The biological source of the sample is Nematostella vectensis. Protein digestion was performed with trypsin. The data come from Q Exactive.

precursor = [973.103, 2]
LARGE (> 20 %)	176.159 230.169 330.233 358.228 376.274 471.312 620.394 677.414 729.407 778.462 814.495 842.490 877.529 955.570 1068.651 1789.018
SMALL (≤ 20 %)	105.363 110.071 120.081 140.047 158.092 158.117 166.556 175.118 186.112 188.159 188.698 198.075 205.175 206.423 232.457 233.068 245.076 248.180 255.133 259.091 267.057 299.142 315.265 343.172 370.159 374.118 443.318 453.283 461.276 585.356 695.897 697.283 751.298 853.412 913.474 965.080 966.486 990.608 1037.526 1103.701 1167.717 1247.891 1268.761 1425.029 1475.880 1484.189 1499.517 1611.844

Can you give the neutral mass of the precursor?
Multiplying (m/z − 1.00728) by 2 gives a neutral mass of 1944.191 Da.

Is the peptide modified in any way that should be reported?
Yes, it has a TMT 6/10/11-plex tag on the N-terminus and a TMT 6/10/11-plex tag on K14.

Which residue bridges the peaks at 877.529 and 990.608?
Between the peaks lies a gap of 113.079, matching leucine or isoleucine (L/I), for which the residue mass is 113.084.

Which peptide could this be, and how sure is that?
1) [TMT6plex]-QLNSGLLLVTGPFK[TMT6plex] 0.90

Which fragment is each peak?
  230.169 whole tag
  358.228 b(1)
  677.414 y(4)
  778.462 y(5)
  376.274 y(1)
  842.490 b(6)
  955.570 b(7)
  729.407 b(5)
  877.529 y(6)
  620.394 y(3)
  330.233 a(1)
  1068.651 b(8)
  471.312 b(2)
  814.495 a(6)
  1167.717 b(9)
  990.608 y(7)
  1103.701 y(8)
  120.081 immonium F
  1268.761 b(10)
  443.318 a(2)
  585.356 b(3)

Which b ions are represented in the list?
b1, b2, b3, b5, b6, b7, b8, b9 and b10.